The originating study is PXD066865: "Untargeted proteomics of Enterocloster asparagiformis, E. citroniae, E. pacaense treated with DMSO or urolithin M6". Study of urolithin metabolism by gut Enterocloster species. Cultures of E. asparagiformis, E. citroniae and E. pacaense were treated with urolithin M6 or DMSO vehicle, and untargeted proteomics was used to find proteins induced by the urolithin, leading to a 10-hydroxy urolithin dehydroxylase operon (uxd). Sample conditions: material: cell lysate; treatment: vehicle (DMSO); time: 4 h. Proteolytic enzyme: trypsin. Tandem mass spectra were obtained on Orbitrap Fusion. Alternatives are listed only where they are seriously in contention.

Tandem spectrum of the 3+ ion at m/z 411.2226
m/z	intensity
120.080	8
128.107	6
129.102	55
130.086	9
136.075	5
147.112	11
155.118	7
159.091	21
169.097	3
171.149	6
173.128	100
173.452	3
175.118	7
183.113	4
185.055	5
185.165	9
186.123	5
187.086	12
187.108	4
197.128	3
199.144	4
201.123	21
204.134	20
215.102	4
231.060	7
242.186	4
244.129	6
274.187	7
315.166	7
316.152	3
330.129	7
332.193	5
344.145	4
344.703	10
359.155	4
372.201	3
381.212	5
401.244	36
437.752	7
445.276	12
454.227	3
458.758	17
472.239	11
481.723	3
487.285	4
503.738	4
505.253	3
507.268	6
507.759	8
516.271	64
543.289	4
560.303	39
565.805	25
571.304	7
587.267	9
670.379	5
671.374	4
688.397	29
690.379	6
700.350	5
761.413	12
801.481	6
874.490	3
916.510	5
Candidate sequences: {"TVDDLKDLQGK": "confident, 99%"}
Modified residues: none | Intensity explained: 74% | Bonds covered: 10 of 10 | Order taken from the database: none
Assigned peaks:
* 129.102 = y1-18
* 130.086 = y1-17
* 147.112 = y1
* 173.128 = a2
* 183.113 = b2-18
* 186.123 = y2-18
* 187.108 = y2-17
* 201.123 = b2
* 204.134 = y2
* 215.102 = int(VD)
* 231.060 = int(DD)
* 242.186 = int(LK)
* 244.129 = int(KD)
* 315.166 = y3-17
* 316.152 = b3
* 330.129 = int(VDD)
* 332.193 = y3
* 344.145 = int(DDL)
* 344.703 = y6^2
* 401.244 = y7^2
* 445.276 = y4
* 458.758 = y8^2
* 472.239 = int(DDLK)
* 507.268 = y9-18^2
* 507.759 = y9-17^2
* 516.271 = y9^2
* 560.303 = y5
* 565.805 = y10^2
* 671.374 = y6-17
* 688.397 = y6
* 801.481 = y7
* 916.510 = y8